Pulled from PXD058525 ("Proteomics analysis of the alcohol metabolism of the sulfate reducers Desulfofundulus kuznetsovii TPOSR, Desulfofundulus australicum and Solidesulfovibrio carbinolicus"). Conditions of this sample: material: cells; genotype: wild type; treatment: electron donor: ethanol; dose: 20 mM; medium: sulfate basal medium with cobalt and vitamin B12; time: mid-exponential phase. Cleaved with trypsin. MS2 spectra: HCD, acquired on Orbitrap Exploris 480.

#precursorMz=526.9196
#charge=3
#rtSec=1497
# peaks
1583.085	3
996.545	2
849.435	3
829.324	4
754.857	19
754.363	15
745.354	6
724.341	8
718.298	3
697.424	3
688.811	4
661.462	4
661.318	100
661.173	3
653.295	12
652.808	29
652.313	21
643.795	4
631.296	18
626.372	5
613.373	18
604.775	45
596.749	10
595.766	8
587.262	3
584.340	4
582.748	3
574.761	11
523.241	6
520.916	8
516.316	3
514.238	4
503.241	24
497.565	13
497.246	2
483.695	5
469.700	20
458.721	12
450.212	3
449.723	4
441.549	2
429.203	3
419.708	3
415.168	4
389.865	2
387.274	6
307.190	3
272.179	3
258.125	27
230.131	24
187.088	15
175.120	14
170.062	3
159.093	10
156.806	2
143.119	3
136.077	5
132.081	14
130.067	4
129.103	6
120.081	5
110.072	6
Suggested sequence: AWIYEQHPELVR plus a calcium ion in place of two protons (+37.947 Da), site not determined, strong
Protein match: Uncharacterized protein (C3Y92_17685, A0A4P6HQB5)
Protein positions: 55-66
Precursor neutral mass: 1577.737 Da
Peak identities: imm(H) 110.072, imm(Y) 136.077, imm(W) 159.093, y(1) 175.120, a(2) 230.131, b(2) 258.125, y(5)(2+) 307.190, y(3) 387.274, b(7)(2+) 483.695, y(11)(3+) 503.241, y(8)-H2O(2+) 514.238, y(4) 516.316, p-H2O(3+) 520.916, y(8)(2+) 523.241, y(9)-H2O(2+) 595.766, b(9)(2+) 596.749, y(9)(2+) 604.775, y(5) 613.373, y(10)-H2O(2+) 652.313, y(10)-NH3(2+) 652.808, y(10)(2+) 661.318, y(11)-H2O(2+) 745.354, y(11)(2+) 754.363, b(6) 829.324